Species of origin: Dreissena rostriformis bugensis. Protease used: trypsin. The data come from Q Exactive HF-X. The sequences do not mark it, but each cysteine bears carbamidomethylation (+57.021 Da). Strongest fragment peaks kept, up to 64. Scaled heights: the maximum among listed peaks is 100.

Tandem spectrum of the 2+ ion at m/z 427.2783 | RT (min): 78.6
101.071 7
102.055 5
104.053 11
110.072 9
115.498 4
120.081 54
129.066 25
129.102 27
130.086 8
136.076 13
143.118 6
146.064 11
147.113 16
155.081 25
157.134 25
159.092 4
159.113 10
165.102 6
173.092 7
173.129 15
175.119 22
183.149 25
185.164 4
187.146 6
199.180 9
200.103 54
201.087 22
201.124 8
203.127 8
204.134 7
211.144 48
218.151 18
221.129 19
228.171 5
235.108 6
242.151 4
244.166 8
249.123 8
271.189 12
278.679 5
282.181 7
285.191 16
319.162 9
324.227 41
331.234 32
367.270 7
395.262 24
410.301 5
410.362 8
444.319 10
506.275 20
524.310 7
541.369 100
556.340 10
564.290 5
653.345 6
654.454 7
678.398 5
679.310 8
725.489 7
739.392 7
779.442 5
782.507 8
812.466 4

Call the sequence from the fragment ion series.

The uncharged mass of the precursor at m/z 427.2783 (2+) is 852.542 Da.

y-ion series, C-terminus onward, starting at 19.018 (water plus a proton):
y1 147.113: +128.095 = K
y2 218.151: +71.038 = A
y3 331.234: +113.083 = L/I
y4 444.319: +113.085 = L/I
y5 541.369: +97.050 = P
y6 654.454: +113.085 = L/I
y7 725.489: +71.035 = A
y8 782.507: +57.018 = G
Last y ion to whole peptide (MH+): 71.04 = A

b ladder, starting at 1.007 for a proton, read from the N-terminus:
b(n) 129.066: +128.059 = perhaps Q, or A + G (order unknown)
b(n) 200.103: +71.037 = A

The matching peptide is AGAIPLLAK; 852.543 Da is its calculated mass. These steps cannot tell L from I.

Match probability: 99%
What each peak is: y1 at 147.113, y2 at 218.151, y3 at 331.234, y4 at 444.319, y5 at 541.369, y5++ at 271.189, y6 at 654.454, y7 at 725.489, y8 at 782.507, b2 at 129.066, b3 at 200.103, y1-H2O at 129.102, y1-NH3 at 130.086, y2-NH3 at 201.124, a2 at 101.071, int GAI at 242.151, int AIP at 282.181, int IPL at 324.227, int AIPL at 395.262